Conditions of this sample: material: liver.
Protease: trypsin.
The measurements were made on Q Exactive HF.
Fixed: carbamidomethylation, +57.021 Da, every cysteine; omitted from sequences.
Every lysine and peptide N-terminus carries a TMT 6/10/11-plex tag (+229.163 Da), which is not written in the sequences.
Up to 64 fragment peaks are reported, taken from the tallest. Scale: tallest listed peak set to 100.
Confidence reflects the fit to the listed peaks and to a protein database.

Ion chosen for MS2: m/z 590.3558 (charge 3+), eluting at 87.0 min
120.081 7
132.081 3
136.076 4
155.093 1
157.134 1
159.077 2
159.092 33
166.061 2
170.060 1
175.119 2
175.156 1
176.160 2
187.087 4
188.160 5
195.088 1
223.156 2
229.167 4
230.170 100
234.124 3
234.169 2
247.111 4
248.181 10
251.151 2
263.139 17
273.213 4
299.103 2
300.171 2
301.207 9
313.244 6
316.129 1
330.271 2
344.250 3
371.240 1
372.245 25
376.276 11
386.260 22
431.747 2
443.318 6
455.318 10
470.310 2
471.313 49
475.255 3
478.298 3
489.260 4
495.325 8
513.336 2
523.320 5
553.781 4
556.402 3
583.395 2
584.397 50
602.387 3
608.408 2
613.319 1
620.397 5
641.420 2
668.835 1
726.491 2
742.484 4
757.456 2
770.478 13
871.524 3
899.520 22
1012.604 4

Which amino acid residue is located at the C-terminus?
F = phenylalanine.

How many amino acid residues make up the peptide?
11 residues long.

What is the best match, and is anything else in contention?
AAVLWELHKPF, 99%

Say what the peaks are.
120.081 Imm-F | 159.092 Imm-W | 223.156 LH-CO internal | 230.170 whole tag | 251.151 LH internal | 263.139 y2 | 273.213 a1 | 300.171 LW internal | 301.207 b1 | 316.129 WE internal | 344.250 a2 | 372.245 b2 | 443.318 a3 | 455.318 KP internal | 471.313 b3 | 495.325 HK internal | 556.402 a4 | 584.397 b4 | 602.387 y3-H2O | 608.408 LHK internal | 620.397 y3 | 742.484 a5 | 757.456 y4 | 770.478 b5 | 871.524 a6 | 899.520 b6 | 1012.604 b7

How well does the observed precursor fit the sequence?
Calculated m/z 590.3553 implies an error of +0.8 ppm.